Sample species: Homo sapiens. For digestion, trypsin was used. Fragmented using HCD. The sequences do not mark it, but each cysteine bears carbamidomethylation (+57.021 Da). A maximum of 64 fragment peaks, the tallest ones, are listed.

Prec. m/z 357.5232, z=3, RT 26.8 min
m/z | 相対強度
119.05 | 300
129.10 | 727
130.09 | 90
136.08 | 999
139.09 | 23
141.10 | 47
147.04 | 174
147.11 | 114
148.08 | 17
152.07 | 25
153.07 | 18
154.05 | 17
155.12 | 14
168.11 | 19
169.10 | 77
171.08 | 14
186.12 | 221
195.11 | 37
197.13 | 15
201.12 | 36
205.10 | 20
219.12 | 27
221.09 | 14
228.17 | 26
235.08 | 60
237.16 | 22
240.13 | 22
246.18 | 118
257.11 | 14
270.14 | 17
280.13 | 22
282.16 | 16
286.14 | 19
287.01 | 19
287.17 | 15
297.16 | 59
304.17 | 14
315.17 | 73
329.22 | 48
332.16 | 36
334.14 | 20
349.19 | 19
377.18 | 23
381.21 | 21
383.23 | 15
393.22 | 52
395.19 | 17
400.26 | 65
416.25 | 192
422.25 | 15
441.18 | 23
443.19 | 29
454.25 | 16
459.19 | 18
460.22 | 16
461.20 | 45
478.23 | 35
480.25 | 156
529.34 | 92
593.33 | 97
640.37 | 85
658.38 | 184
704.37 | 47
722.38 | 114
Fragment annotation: 147.11 [y1 +K], 246.18 [y2 +V], 393.22 [y3 +M[Oxidation]], 480.25 [y4 +S], 593.33 [y5 +L], 722.38 [y6 +E], 454.25 [y8²⁺ +GK], 221.09 [b2 +YG], 349.19 [b3 +K], 478.23 [b4 +E], 129.10 [y1-H2O], 130.09 [y1-NH3], 228.17 [y2-H2O], 329.22 [y3-CH4SO], 416.25 [y4-CH4SO], 529.34 [y5-CH4SO], 658.38 [y6-CH4SO], 704.37 [y6-H2O], 422.25 [y8-CH4SO²⁺], 332.16 [b3-NH3], 460.22 [b4-H2O], 461.20 [b4-NH3], 297.16 [internal GKE-H2O], 315.17 [internal GKE], 334.14 [internal SM[Oxidation]V], 136.08 [Y immonium]
Peptide: YGKELSM[Oxidation]VK
Confidence in the match: very strong
PTMs: oxidation on M7 | Molecular formula: C47H79N11O15S | Theoretical neutral mass: 1069.5478 Da | Mass error: -0.0 ppm | Share of listed intensity explained: 68% | Backbone bonds with an ion: 8 of 8 | Protein: Acid-sensing ion channel 1 (ASIC1, P78348) | Location: 372-380 | Precursor neutral mass: 1069.548 Da | Order not fixed by the main ion series: none